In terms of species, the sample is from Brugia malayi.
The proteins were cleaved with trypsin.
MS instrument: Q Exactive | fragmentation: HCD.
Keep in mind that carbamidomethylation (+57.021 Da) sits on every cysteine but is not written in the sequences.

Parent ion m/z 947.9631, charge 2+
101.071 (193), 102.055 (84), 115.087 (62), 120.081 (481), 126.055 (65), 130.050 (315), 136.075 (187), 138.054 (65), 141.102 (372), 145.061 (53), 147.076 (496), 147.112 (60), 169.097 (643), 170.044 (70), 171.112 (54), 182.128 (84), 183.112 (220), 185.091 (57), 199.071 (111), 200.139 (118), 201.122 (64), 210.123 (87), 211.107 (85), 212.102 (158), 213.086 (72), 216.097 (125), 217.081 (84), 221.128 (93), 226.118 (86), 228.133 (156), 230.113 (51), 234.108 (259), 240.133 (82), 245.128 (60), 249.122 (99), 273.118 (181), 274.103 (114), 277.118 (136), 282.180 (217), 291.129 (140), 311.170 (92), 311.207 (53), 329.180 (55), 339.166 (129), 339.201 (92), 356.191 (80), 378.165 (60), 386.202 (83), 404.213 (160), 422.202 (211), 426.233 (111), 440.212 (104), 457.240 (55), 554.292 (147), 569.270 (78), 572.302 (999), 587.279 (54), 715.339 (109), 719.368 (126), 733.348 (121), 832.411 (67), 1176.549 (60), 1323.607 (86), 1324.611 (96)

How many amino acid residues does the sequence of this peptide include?
18 amino acid residues.

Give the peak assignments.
[(147.076, "y1"), (234.108, "y2"), (291.129, "y3"), (404.213, "y4"), (572.302, "y6"), (719.368, "y7"), (228.133, "b2"), (356.191, "b3"), (457.240, "b4"), (733.348, "b6"), (832.411, "b7"), (1176.549, "b11"), (1323.607, "b12"), (130.050, "y1-NH3"), (216.097, "y2-H2O"), (217.081, "y2-NH3"), (273.118, "y3-H2O"), (274.103, "y3-NH3"), (386.202, "y4-H2O"), (554.292, "y6-H2O"), (210.123, "b2-H2O"), (211.107, "b2-NH3"), (339.166, "b3-NH3"), (440.212, "b4-NH3"), (587.279, "b5-NH3"), (715.339, "b6-H2O"), (101.071, "a1"), (200.139, "a2"), (141.102, "int(PA-CO)"), (145.061, "int(GS)"), (169.097, "int(PA)"), (171.112, "int(LG)"), (212.102, "int(QT-H2O)"), (221.128, "int(TF-CO)"), (230.113, "int(QT)"), (245.128, "int(FP)"), (249.122, "int(TF)"), (277.118, "int(FE)"), (282.180, "int(PAL)"), (311.170, "int(VQT-H2O)"), (329.180, "int(VQT)"), (339.201, "int(PALG)"), (378.165, "int(TFE)"), (426.233, "int(PALGS)"), (102.055, "imm. E"), (120.081, "imm. F"), (1324.611, "b12 M+1")]

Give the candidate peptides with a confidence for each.
QVQTFEVSADAFPALGSQ, probability 0.99

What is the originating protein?
BMA-VIG-1 (Bma-vig-1, A0A0H5S2C6), residues 422 to 439.

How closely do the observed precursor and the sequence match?
Calc. m/z 947.9627, error +0.4 ppm.

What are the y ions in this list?
y1, y2, y3, y4, y6 and y7.

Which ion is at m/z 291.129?
The peak at m/z 291.129 is assigned to y3, which represents the last 3 residues (GSQ), charge 1+.